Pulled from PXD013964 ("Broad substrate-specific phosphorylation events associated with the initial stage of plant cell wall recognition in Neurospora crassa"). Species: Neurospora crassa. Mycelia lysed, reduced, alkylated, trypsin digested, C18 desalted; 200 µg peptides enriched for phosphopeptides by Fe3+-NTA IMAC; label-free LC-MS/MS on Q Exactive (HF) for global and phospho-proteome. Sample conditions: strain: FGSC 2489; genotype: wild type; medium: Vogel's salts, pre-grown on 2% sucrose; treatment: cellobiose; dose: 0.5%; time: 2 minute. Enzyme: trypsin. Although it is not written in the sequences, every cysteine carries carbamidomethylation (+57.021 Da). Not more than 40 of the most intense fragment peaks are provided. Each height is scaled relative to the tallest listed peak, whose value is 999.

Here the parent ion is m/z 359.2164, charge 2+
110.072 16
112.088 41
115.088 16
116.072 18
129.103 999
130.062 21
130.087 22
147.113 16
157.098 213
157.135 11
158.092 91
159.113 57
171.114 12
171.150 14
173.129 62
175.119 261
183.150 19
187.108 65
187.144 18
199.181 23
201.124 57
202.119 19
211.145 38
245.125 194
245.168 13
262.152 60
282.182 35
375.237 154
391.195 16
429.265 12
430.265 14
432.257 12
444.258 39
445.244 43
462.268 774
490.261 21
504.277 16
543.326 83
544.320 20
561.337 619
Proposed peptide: GVVSLSR - 99%
Mods: none; Formula: C30H56N10O10; Monoisotopic mass: 716.4181 Da; Explained intensity: 90%; Cleavages seen: 5 of 6; Source protein: Ribosomal protein L14 (NCU00634, Q7SI18); Location: 55-61; Taxon: Neurospora crassa; Residues the ladder does not order: G1-V2
Explained peaks: 112.088 (Imm-R-NH3), 129.103 (a2), 157.098 (b2), 158.092 (y1-NH3), 159.113 (VS-CO internal), 173.129 (SL-CO internal), 175.119 (y1), 187.108 (VS internal), 201.124 (SL internal), 245.125 (y2-NH3), 262.152 (y2), 375.237 (y3), 444.258 (y4-H2O), 445.244 (y4-NH3), 462.268 (y4), 543.326 (y5-H2O), 561.337 (y5)